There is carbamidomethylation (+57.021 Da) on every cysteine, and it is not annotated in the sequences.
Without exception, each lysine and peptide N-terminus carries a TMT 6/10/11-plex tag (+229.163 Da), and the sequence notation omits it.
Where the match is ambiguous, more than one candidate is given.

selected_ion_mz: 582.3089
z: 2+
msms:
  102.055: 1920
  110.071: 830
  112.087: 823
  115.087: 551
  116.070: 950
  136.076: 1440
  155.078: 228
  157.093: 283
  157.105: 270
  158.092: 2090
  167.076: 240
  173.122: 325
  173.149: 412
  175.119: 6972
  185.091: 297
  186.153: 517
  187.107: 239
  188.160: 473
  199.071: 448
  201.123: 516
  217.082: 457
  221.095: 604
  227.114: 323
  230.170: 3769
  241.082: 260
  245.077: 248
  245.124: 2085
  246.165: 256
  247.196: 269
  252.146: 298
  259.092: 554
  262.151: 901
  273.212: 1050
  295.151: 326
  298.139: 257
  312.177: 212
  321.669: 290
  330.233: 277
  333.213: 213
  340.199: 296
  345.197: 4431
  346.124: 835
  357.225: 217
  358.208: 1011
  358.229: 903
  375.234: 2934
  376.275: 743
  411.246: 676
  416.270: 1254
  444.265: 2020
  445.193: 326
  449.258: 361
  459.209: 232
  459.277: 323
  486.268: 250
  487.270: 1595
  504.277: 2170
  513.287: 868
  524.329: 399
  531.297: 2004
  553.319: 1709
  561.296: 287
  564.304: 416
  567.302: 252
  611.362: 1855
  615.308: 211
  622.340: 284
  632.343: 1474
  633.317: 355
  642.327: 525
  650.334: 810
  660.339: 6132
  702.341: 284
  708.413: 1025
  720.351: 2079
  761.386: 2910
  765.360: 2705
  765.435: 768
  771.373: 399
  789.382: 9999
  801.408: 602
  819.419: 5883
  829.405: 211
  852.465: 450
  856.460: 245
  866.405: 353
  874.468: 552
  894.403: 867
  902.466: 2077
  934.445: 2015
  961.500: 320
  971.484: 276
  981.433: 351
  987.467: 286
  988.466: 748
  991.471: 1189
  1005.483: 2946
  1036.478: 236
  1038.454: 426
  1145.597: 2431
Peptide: DVSEELSR
Estimated confidence: 99%
Modifications: only the fixed ones
Chemical formula: C45[13C]4H83N12[15N]O19
Calculated monoisotopic mass: 1162.6033 Da
Precursor error: -0.0 ppm
Share of listed intensity explained: 65%
Species: Homo sapiens
Observed mass: 1162.603 Da
Order not shown by the fragments: none
Labelled peaks: 102.055 -> E immonium | 112.087 -> R-NH3 immonium | 158.092 -> y1-NH3 | 175.119 -> y1 | 187.107 -> VS internal | 199.071 -> SE-H2O internal | 201.123 -> LS internal | 217.082 -> SE internal | 230.170 -> intact tag | 241.082 -> EE-H2O internal | 245.124 -> y2-NH3 | 259.092 -> EE internal | 262.151 -> y2 | 345.197 -> b1 | 346.124 -> SEE internal | 357.225 -> y3-H2O | 358.208 -> y3-NH3 | 375.234 -> y3 | 416.270 -> a2 | 444.265 -> b2 | 445.193 -> VSEE internal | 459.209 -> SEEL internal | 486.268 -> y4-H2O | 504.277 -> y4 | 513.287 -> b3-H2O | 531.297 -> b3 | 615.308 -> y5-H2O | 632.343 -> a4 | 633.317 -> y5 | 642.327 -> b4-H2O | 660.339 -> b4 | 702.341 -> y6-H2O | 720.351 -> y6 | 761.386 -> a5 | 771.373 -> b5-H2O | 789.382 -> b5 | 801.408 -> y7-H2O | 819.419 -> y7 | 874.468 -> a6 | 902.466 -> b6 | 971.484 -> b7-H2O

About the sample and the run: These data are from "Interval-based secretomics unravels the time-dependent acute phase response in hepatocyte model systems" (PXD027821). This sample is of Homo sapiens origin. The sample: material: secretome (cell culture supernatant). Protein cleavage by trypsin. The experiment used Q Exactive as its mass spectrometer.